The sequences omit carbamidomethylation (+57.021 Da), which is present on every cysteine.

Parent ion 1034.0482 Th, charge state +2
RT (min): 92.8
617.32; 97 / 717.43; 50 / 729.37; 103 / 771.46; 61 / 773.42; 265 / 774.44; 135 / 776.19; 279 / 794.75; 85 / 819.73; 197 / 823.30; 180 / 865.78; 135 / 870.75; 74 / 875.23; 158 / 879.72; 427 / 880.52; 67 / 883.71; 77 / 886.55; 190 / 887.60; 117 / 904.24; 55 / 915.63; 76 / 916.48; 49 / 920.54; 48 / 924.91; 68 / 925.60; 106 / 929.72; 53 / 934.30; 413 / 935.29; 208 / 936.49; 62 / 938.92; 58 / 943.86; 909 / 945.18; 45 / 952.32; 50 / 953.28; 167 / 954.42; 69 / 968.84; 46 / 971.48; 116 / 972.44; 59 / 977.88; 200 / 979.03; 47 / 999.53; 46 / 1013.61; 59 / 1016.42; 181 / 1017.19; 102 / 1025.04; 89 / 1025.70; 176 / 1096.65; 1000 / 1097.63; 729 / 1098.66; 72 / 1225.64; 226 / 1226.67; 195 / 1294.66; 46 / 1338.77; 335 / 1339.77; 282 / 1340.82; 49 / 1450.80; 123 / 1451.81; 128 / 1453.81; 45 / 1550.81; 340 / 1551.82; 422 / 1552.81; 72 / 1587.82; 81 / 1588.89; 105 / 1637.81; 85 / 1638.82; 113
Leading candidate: ISTQSPDLEPILRHGIQY
Reliability: very high
Also possible: none close
Modified residues: none
Monoisotopic mass: 2066.0797 Da
Precursor error: +1.1 ppm
Backbone bonds with an ion: 15 of 17
Protein match: Kininogen-1 (KNG1, P01042)
Specificity: one end was not made by the enzyme
Residues whose order the peaks leave open: I1-S2, G15-I16
Fragment annotation:
617.32  y5
729.37  b7
773.42  y6
774.44  y6 13C
776.19  y13++
819.73  y14++
879.72  b16++
883.71  y15++
886.55  y7
887.60  y7 13C
934.30  y16++
943.86  b17++
971.48  b9
972.44  b9 13C
999.53  y8
1025.04  prec-H2O++
1096.65  y9
1097.63  y9 13C
1225.64  y10
1226.67  y10 13C
1294.66  b12
1338.77  y11
1339.77  y11 13C
1450.80  b13
1451.81  b13 13C
1453.81  y12
1550.81  y13
1587.82  b14
1637.81  y14

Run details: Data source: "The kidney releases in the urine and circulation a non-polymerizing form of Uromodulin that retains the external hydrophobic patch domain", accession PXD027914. The sample was obtained from Homo sapiens. Cleaved with chymotrypsin. Fragmentation type: CID. MS2 resolution: low (0.5 m/z tolerance).